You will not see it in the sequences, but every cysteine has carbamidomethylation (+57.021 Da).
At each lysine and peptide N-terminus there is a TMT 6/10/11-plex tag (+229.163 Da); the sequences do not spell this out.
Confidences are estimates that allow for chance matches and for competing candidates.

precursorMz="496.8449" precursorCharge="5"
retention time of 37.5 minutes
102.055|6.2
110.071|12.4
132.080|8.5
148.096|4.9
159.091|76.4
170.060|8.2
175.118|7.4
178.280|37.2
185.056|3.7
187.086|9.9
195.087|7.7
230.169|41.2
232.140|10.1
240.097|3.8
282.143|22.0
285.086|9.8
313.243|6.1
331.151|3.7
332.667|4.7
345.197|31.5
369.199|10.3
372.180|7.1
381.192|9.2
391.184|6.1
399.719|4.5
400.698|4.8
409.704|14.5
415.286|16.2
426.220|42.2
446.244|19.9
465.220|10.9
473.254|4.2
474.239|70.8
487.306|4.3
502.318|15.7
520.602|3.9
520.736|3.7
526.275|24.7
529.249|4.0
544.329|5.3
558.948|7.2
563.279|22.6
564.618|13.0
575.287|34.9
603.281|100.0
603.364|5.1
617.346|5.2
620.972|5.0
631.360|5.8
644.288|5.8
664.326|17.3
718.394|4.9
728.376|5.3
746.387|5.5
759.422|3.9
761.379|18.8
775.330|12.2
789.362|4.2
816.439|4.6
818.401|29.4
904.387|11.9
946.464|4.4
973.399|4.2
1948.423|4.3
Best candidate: DEEWDSGKEQGPTHGHGR
Match confidence: firm
Modifications: only the fixed ones | Chemical formula: C99[13C]8H160N30[15N]2O36 | Calculated monoisotopic mass: 2479.1882 Da | Bond coverage: 14 of 17 | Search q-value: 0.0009 | Precursor neutral mass: 2479.188 Da | Specificity: one end was not made by the enzyme
Identified fragments: y1 at 175.118, y2 at 232.140, y3 at 369.199, y4 at 426.220, y5 at 563.279, y5^2+ at 282.143, y6 at 664.326, y6^2+ at 332.667, y7 at 761.379, y7^2+ at 381.192, y8 at 818.401, y8^2+ at 409.704, y9 at 946.464, y13^3+ at 526.275, y14^3+ at 564.618, b1 at 345.197, b2 at 474.239, b3 at 603.281, b4 at 789.362, b5 at 904.387, y8-H2O^2+ at 400.698, y9-NH3^2+ at 465.220, y10-H2O^2+ at 529.249, a2 at 446.244, a3 at 575.287, HG internal at 195.087, GK internal at 415.286, KE internal at 487.306, SGK internal at 502.318, GKE internal at 544.329, DSGK internal at 617.346, SGKE internal at 631.360, imm E at 102.055, imm H at 110.071, imm W at 159.091, whole tag at 230.169

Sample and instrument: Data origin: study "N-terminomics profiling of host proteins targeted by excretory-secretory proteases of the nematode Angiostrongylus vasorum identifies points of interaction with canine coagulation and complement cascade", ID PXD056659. The study covers Canis lupus familiaris and Angiostrongylus vasorum. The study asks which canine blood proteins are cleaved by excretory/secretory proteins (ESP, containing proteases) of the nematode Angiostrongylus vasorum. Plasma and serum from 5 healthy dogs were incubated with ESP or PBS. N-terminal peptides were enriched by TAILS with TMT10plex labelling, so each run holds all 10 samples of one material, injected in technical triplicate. Enzyme used for proteolysis: trypsin. Which instrument and fragmentation? Orbitrap Fusion Lumos and HCD.